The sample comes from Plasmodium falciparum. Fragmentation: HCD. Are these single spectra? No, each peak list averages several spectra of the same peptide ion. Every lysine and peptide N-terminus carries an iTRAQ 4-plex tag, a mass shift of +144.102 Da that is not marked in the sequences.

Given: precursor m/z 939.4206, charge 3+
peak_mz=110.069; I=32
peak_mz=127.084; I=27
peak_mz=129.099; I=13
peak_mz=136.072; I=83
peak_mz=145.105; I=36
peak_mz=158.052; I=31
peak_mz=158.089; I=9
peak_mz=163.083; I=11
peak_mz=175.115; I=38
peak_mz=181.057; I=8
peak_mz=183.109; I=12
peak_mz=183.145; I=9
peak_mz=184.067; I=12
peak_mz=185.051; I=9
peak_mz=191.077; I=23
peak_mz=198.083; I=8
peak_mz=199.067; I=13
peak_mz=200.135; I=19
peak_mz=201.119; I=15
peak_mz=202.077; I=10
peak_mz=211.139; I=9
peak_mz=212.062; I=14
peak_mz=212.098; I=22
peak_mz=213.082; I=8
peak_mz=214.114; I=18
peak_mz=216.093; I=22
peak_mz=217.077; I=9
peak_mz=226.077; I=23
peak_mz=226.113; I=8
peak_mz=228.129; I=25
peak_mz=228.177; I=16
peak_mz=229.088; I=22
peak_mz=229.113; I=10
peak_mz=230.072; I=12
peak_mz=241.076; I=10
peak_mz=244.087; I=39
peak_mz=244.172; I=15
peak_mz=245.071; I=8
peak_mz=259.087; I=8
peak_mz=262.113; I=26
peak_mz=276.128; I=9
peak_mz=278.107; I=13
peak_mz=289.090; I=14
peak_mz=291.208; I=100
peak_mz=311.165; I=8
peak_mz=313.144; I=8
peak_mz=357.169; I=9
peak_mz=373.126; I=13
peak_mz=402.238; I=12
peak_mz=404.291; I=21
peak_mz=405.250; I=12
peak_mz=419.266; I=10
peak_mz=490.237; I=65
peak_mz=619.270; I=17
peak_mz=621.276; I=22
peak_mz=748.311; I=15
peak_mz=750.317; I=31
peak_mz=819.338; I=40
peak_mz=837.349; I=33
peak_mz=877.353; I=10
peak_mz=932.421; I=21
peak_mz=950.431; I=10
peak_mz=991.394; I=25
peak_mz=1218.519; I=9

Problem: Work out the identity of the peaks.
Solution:
- y1, 175.115
- y5, 619.270
- y6, 748.311
- y7, 877.353
- y8, 991.394
- y10, 1218.519
- b1, 244.172
- b3, 490.237
- b4, 621.276
- b5, 750.317
- b6, 837.349
- b7, 950.431
- y1-NH3, 158.089
- b6-H2O, 819.338
- b7-H2O, 932.421
- internal LNE, 357.169
- internal NEE, 373.126
- imm(Y), 136.072
- whole tag, 145.105

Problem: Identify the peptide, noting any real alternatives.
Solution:
1) VMDMESLLNEEYNINEENNSER (99%)